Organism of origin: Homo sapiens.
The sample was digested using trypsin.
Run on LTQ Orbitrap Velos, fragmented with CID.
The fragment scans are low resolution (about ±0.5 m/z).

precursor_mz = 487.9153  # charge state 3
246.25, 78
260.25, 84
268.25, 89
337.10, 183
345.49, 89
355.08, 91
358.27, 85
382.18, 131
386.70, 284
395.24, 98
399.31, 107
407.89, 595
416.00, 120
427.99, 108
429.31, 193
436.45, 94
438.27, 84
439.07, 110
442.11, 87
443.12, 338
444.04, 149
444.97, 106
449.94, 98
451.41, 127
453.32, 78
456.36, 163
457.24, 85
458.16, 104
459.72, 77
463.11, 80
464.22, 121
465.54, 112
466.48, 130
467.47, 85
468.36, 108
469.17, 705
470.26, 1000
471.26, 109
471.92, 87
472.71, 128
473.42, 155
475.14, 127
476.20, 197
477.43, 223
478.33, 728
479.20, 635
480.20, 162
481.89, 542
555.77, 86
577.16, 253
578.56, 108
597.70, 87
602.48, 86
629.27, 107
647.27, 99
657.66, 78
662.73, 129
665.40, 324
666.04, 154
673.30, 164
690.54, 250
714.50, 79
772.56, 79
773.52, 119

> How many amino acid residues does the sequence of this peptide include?
13 residues in total.

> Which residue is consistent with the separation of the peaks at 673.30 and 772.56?
The gap equals 99.26 and corresponds to valine (V), which has a residue mass of 99.07.

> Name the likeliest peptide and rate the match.
#1 HHGLEVVIKNDSN (prob. 95%)

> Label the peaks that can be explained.
577.16	y5
395.24	y7(2+) +VI
662.73	y12(2+)
673.30	b6
772.56	b7 +V
443.12	b8(2+) +I
665.40	b12(2+)
481.89	parent-H2O(3+)

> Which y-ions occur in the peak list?
y5, y7 and y12.